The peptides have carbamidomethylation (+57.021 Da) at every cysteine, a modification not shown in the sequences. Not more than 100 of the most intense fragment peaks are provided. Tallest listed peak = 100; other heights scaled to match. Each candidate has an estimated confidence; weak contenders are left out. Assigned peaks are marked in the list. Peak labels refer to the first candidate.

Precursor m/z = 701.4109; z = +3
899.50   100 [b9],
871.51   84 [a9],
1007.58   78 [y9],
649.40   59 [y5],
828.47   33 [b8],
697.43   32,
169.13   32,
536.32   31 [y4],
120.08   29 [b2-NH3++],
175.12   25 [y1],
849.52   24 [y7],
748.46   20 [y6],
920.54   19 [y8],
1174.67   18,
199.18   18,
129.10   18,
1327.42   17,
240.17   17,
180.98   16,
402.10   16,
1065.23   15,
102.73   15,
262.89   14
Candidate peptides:
  VRLMVTGAAPVSATVLTFLR, probability 0.90
Modified residues: none
Monoisotopic mass: 2101.2082 Da
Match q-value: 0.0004
Organism: Homo sapiens
Neutral mass: 2101.211 Da
Residues the ladder does not order: V1-A8, P10-V11, T17-L19

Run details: The sample was obtained from Homo sapiens. The sample: run type: fraction series; material: kidney cortex biopsy, pooled; fraction: gel slice 10. Digestion was done with trypsin. Tandem mass spectra were obtained on Q Exactive HF.